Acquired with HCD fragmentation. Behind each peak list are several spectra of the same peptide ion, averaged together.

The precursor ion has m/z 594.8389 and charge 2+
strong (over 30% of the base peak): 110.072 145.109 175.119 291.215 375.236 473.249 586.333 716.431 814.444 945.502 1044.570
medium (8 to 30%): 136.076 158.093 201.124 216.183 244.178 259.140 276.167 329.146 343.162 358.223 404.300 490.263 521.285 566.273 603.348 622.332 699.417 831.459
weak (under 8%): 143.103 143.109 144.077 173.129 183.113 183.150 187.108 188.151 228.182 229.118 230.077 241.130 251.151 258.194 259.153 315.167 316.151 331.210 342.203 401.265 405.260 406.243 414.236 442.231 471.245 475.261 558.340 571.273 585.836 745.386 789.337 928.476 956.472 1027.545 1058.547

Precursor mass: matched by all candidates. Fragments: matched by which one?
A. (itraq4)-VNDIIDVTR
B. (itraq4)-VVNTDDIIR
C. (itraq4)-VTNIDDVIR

Answer: A

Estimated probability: 0.99
Assignments: 145.109 -> cleaved tag, 375.236 -> y3, 473.249 -> b3, 945.502 -> y8, 175.119 -> y1, 716.431 -> y6, 586.333 -> b4, 814.444 -> b6, 216.183 -> a1, 244.178 -> b1, 603.348 -> y5, 259.140 -> y2-NH3, 831.459 -> y7, 343.162 -> internal NDI, 490.263 -> y4, 158.093 -> y1-NH3, 276.167 -> y2, 201.124 -> internal VT, 358.223 -> b2, 699.417 -> b5, 230.077 -> internal ND, 229.118 -> internal DI, 928.476 -> y8-NH3, 585.836 -> prec-H2O++, 342.203 -> internal DII, 558.340 -> a4, 183.113 -> internal VT-H2O, 173.129 -> internal VT-CO, 316.151 -> internal DVT